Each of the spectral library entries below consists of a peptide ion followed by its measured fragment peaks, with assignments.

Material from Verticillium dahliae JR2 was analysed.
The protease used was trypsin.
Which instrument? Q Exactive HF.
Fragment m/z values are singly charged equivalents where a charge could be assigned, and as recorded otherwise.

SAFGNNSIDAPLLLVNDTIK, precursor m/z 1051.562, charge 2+
147.113	3	y1
159.076	3	b2
165.257	3	?
175.119	2	?
235.105	2	?
244.093	5	?
262.120	2	?
313.114	3	?
316.127	3	int NNS
319.142	4	int FGN
324.228	6	int PLL
330.143	4	?
361.188	2	?
361.245	4	y3
370.519	2	?
388.164	3	?
416.160	4	?
433.189	4	?
459.033	2	?
460.181	3	b5-NH3
476.273	4	y4
477.213	4	b5
536.378	4	int PLLLV
573.282	3	y5-NH3
574.226	3	b6-NH3
588.273	3	?
590.315	29	y5
623.377	5	?
641.304	3	?
643.247	9	?
661.263	3	b7-NH3
678.282	3	b7
689.386	28	y6
728.315	3	?
729.324	3	?
756.321	4	?
802.467	35	y7
915.545	12	y8
1125.686	100	y10
1196.719	44	y11
1311.750	82	y12
1424.832	33	y13
1511.874	18	y14
1512.857	11	?
1625.910	6	y15
Posterior probability: 99%